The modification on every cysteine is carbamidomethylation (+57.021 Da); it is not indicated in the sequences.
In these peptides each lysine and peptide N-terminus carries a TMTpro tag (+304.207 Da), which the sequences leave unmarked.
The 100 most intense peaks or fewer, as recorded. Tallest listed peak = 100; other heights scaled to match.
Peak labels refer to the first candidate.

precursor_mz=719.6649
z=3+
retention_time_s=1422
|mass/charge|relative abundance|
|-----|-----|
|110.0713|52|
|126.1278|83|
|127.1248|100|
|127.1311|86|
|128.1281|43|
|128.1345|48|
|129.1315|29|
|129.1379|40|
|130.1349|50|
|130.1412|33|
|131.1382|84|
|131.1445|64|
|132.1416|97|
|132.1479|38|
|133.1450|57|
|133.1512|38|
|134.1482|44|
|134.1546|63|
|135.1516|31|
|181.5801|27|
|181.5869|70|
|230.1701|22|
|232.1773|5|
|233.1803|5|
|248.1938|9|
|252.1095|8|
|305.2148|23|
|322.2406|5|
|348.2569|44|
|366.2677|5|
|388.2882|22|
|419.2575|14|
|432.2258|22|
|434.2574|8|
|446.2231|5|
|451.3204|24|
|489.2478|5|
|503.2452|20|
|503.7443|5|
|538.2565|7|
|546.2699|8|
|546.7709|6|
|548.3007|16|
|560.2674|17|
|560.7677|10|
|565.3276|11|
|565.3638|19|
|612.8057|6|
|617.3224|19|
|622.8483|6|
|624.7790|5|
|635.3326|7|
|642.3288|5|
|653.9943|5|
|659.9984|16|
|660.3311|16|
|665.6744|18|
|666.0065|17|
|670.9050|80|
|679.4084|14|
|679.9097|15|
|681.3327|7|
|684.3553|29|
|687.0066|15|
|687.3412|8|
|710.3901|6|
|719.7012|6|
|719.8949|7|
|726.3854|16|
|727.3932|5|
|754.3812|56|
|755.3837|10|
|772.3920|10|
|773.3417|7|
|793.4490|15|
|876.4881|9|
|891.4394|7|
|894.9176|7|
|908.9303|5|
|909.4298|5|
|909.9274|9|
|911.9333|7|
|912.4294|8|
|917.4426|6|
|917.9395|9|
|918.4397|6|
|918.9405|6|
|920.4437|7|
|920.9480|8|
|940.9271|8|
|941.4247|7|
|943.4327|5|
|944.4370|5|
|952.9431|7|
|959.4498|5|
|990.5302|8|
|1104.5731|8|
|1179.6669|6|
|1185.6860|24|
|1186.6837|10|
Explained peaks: 451.3204 [y1 +K], 565.3638 [y2 +N], 679.4084 [y3 +N], 793.4490 [y4 +N], 419.2575 [b1 +N], 548.3007 [b2 +E], 876.4881 [y5-CH4SO], 990.5302 [y6-CH4SO], 1104.5731 [y7-CH4SO], 617.3224 [b3-H3PO4], 754.3812 [b4-H3PO4], 891.4394 [b5-H3PO4], 446.2231 [b5-H3PO4(2+)], 503.2452 [b6-H3PO4(2+)], 560.2674 [b7-H3PO4(2+)], 687.0066 [precursor-H3PO4(3+)], 110.0713 [immonium H], 305.2148 [tag ion], 126.1278 [tag reporter], 127.1248 [tag reporter], 127.1311 [tag reporter], 128.1281 [tag reporter], 128.1345 [tag reporter], 129.1315 [tag reporter], 129.1379 [tag reporter], 130.1349 [tag reporter], 130.1412 [tag reporter], 131.1382 [tag reporter], 131.1445 [tag reporter], 132.1416 [tag reporter], 132.1479 [tag reporter], 133.1450 [tag reporter], 133.1512 [tag reporter], 134.1482 [tag reporter], 134.1546 [tag reporter], 135.1516 [tag reporter], 503.7443 [b6-H3PO4(2+) M+1], 560.7677 [b7-H3PO4(2+) M+1], 687.3412 [precursor-H3PO4(3+) M+1], 755.3837 [b4-H3PO4 M+1]
Top hit: NES[Phospho]HHNNM[Oxidation]NNNK - almost certain
Modified residues: phosphorylation on S3 and oxidation on M8 | Formula: C71[13C]14H136N25[15N]4O32PS | Monoisotopic mass: 2155.9716 Da | Error: +0.6 ppm | Intensity explained: 65% | Bonds covered: 6 of 11 | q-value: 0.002 | Protein's organism: Plasmodium falciparum | Measured neutral mass: 2155.973 Da

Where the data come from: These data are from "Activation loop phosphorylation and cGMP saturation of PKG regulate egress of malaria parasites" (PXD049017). The sample analysed here came from Plasmodium falciparum 3D7. The peptides come from proteins digested with trypsin. Which instrument and fragmentation? Orbitrap Eclipse and HCD.